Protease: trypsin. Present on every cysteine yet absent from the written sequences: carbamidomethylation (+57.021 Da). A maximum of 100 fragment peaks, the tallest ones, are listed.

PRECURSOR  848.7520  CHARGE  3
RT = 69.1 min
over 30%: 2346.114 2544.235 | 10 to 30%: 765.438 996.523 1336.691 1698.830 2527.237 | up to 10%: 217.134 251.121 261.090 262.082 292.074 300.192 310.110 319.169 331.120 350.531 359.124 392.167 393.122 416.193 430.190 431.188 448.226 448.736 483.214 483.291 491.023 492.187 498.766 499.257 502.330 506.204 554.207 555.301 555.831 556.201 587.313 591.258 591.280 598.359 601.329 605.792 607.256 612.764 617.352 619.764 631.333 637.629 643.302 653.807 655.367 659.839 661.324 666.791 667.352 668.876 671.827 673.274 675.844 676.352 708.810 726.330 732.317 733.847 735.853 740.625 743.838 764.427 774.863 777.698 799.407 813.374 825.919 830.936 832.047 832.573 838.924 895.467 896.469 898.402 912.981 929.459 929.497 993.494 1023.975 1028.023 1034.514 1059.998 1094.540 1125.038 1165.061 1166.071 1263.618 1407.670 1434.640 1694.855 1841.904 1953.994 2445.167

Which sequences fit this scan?
#1 VVTCMIFKDDPEITMFDLNKK | secure, 99%

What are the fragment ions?
300.192: b3, 393.122: TCM internal, 498.766: y8++, 502.330: y4, 506.204: TCMI internal, 555.301: y9++, 591.258: b5, 617.352: y5, 653.807: b11++, 659.839: y11-NH3++, 764.427: y6, 774.863: b13++, 838.924: y14-NH3++, 895.467: y7, 996.523: y8, 1034.514: y17-NH3++, 1094.540: b9, 1165.061: y19-NH3++, 1953.994: y16, 2346.114: y19, 2445.167: y20, 2544.235: p

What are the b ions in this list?
b3, b5, b9, b11 and b13.

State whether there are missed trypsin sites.
Yes, 2; the enzyme did not cut after K8 and K20.

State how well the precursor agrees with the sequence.
By calculation the m/z is 848.7564, which means an error of -5.2 ppm.